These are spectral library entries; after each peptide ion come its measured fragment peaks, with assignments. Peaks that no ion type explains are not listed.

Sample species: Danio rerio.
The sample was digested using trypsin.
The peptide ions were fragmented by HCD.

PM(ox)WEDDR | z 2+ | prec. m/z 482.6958
112.087 Th / 3 imm. R-NH3
158.093 Th / 4 y1-NH3
159.092 Th / 6 imm. W
175.119 Th / 38 y1
181.098 Th / 27 b2-CH4SO
217.101 Th / 7 a2
245.096 Th / 43 b2
273.120 Th / 4 y2-NH3
290.147 Th / 65 y2
306.128 Th / 3 int(M(ox)W-CO)
334.123 Th / 2 int(M(ox)W)
352.138 Th / 4 y5-NH3^2
388.147 Th / 3 y3-NH3
402.170 Th / 11 y6-CH4SO^2
405.174 Th / 13 y3
434.170 Th / 3 y6^2
450.697 Th / 25 p-CH4SO^2
516.207 Th / 3 y4-H2O
534.217 Th / 23 y4
611.247 Th / 5 b5-CH4SO
675.245 Th / 4 b5
703.270 Th / 6 y5-NH3
720.296 Th / 100 y5
803.334 Th / 65 y6-CH4SO
849.325 Th / 3 y6-H2O
867.332 Th / 30 y6
Probability: 0.99

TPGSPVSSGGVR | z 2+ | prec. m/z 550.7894
155.082 Th / 12 int(PG)
169.134 Th / 7 int(PV-CO)
171.113 Th / 26 a2
175.119 Th / 13 y1
197.129 Th / 5 int(PV)
199.108 Th / 17 b2
224.104 Th / 4 int(PGS-H2O)
238.119 Th / 9 b3-H2O
242.114 Th / 19 int(PGS)
256.129 Th / 12 b3
315.167 Th / 7 a4
325.152 Th / 9 b4-H2O
343.162 Th / 19 b4
379.712 Th / 22 y8^2
414.223 Th / 14 y9-H2O^2
423.228 Th / 6 y9^2
475.267 Th / 8 y5
500.265 Th / 27 y11^2
541.784 Th / 7 p-H2O^2
562.294 Th / 31 y6
661.366 Th / 16 y7
758.417 Th / 100 y8
845.448 Th / 20 y9
884.464 Th / 4 y10-H2O
902.470 Th / 54 y10
999.525 Th / 6 y11
Probability: 0.99